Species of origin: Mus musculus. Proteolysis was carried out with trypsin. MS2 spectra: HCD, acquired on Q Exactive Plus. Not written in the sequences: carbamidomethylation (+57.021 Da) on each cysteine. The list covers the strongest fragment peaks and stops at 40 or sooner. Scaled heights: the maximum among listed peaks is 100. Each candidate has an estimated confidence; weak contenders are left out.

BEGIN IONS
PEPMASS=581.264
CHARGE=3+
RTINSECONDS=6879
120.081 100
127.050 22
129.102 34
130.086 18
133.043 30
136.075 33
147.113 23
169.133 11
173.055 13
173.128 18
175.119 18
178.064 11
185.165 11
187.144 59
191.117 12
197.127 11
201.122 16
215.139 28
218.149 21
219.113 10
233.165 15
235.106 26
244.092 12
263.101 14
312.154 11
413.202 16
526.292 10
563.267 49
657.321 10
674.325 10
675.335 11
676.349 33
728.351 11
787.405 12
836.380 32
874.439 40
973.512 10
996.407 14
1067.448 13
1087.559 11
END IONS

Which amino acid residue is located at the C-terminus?
That is lysine (K).

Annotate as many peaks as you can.
* 147.11 = y1
* 218.15 = y2
* 563.27 = y5
* 676.35 = y6
* 836.38 = y7
* 996.41 = y8
* 1067.45 = y9
* 215.14 = b2
* 675.34 = b6
* 129.10 = y1-H2O
* 130.09 = y1-NH3
* 201.12 = y2-NH3
* 197.13 = b2-H2O
* 413.20 = b4-H2O
* 657.32 = b6-H2O
* 187.14 = a2
* 133.04 = immonium C(cam)

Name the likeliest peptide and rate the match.
TLESIMACCLSEEAK (prob. 99%)
Likely also present: GDAFDFNVSLQDHFK, charge 3, m/z 580.61; its peaks: b2 173.06, b3 244.09, y5 674.33, y6 787.41, y7 874.44, y8 973.51